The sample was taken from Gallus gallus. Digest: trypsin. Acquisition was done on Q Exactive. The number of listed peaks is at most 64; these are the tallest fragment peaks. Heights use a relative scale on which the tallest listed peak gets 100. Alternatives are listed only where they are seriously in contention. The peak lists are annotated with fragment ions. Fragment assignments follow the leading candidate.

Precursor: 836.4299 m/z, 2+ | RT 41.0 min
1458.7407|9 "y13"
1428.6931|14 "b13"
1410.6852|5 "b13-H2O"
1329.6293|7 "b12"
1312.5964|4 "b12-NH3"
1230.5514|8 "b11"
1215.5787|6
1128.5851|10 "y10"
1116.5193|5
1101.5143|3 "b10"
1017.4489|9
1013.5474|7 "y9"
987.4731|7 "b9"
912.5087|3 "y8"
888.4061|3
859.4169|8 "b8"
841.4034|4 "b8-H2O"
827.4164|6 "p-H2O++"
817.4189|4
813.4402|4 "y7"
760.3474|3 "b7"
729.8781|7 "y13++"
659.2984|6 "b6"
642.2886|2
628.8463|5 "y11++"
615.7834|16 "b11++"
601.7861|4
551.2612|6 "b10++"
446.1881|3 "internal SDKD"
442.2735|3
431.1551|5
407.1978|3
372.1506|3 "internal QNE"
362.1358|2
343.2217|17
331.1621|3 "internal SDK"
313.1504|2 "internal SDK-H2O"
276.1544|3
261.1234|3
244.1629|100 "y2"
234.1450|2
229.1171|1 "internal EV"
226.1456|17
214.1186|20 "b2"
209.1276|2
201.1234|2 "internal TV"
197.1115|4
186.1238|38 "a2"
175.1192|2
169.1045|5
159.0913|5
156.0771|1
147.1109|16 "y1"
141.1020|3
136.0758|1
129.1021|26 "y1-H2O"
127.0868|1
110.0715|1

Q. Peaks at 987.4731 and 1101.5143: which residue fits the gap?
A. The residue matching the gap of 114.0412 is asparagine (N), residue mass 114.0429.

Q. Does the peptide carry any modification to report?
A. No, there is none to report.

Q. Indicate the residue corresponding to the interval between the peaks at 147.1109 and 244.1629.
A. With a residue mass of 97.0528, proline (P) matches the gap of 97.0520.

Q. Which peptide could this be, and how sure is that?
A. NVSDKDTVQNEVVPK
Estimated confidence: 0.99

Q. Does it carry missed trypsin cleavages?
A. Uncut after K5; total 1.

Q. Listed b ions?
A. b2, b6, b7, b8, b9, b10, b11, b12 and b13.

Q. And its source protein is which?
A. Protein-glutamine gamma-glutamyltransferase 4 (RCJMB04_12c19, Q5ZK99), residues 479 to 493 (shared; other genes: 1).

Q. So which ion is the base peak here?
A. m/z 244.1629 is assigned as y2, that is, the last 2 residues (PK), charge 1+.